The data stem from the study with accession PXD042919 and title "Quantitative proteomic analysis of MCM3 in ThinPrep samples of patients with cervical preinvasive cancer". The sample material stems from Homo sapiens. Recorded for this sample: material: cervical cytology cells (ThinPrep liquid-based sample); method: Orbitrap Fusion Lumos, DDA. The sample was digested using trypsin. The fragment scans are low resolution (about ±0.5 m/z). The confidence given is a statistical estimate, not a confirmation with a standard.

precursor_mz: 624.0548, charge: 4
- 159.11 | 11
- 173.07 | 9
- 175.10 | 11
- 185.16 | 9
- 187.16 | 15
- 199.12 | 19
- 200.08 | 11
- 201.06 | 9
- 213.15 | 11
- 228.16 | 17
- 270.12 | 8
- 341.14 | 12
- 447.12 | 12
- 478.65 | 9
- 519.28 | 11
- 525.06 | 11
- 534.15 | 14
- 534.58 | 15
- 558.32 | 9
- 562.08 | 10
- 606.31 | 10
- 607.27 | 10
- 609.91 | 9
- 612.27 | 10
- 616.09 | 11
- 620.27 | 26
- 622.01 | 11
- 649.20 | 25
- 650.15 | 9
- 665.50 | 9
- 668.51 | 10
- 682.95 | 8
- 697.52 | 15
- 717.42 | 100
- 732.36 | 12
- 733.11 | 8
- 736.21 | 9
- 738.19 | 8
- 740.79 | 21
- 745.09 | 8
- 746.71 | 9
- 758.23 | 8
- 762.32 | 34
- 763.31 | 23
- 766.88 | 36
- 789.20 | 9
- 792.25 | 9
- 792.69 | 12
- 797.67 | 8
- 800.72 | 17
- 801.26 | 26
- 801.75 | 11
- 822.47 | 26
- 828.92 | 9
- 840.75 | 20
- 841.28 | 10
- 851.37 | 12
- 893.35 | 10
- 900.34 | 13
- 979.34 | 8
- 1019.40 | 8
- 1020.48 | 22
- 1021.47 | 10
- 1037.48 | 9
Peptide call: SSFREMLQKELNHMLSDTGNR - firm, 99%
Mods: none; Precursor error: +0.0 ppm; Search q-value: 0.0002; Species: Homo sapiens; Neutral mass: 2492.190 Da
Interpreted peaks: 447.12 y4, 562.08 y5, 649.20 y6, 762.32 y7, 893.35 y8, 607.27 b5, 738.19 b6, 851.37 b7, 979.34 b8, 732.36 b12²⁺, 175.10 y1 or b2, 650.15 y6 iso1